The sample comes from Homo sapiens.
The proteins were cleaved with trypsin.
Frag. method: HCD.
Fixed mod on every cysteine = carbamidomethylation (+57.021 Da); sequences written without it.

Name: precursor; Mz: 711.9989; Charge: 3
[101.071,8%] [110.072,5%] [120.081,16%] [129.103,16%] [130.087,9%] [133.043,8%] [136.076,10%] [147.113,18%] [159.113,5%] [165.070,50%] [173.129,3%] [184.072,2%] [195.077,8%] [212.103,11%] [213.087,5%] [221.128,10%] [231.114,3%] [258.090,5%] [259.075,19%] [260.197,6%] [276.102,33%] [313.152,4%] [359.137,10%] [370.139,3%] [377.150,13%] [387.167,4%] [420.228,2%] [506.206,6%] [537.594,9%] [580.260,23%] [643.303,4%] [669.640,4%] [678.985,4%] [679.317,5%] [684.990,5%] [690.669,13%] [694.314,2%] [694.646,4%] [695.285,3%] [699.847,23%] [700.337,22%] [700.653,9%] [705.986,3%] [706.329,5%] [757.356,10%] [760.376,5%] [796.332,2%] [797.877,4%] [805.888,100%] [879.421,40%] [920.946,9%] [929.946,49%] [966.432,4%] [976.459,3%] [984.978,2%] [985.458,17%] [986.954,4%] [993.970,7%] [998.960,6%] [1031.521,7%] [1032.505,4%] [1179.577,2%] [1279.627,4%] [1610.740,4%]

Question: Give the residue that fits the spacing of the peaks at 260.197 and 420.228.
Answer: Spacing 160.031 -> cysteine (C) with carbamidomethylation, residue mass 160.031.

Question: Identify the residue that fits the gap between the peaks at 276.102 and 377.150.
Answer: The residue matching the gap of 101.048 is threonine (T), residue mass 101.048.

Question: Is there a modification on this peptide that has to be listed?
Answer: Yes (oxidation on M1).

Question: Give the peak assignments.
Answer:
mz,ion
805.888,y13++
929.946,y15++
879.421,y14++
276.102,b2+
699.847,y11++
580.260,y4+
259.075,b2-NH3+
147.113,y1+
985.458,y16-NH3++
120.081,imm F
129.103,y1-H2O+
377.150,b3+
212.103,b2-CH4SO+
757.356,y12++
359.137,b3-H2O+
136.076,imm Y
130.087,y1-NH3+
920.946,y15-H2O++
133.043,imm C(cam)
101.071,imm Q
993.970,y16++
260.197,y2+
506.206,b4-H2O+
706.329,precursor-NH3+++
213.087,internal PD
258.090,b2-H2O+
966.432,y8+
313.152,b3-CH4SO+
643.303,y10++
695.285,y5+
705.986,precursor-H2O+++
796.332,y6+
420.228,y3+
984.978,y16-H2O++

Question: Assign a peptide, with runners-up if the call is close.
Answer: M(ox)QTFPDLYRGLTDCCLK, very high, 99%

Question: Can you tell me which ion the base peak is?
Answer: Assignment for m/z 805.888: y13++, i.e. the last 13 residues (PDLYRGLTDCCLK), charge 2+.

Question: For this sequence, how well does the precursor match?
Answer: The theoretical m/z is 711.9970, which gives an error of +2.6 ppm.

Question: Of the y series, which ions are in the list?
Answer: y1, y2, y3, y4, y5, y6, y8, y10, y11, y12, y13, y14, y15 and y16.

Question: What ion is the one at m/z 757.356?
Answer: The ion y12++ gives the peak at m/z 757.356; it corresponds to the last 12 residues (DLYRGLTDCCLK), charge 2+.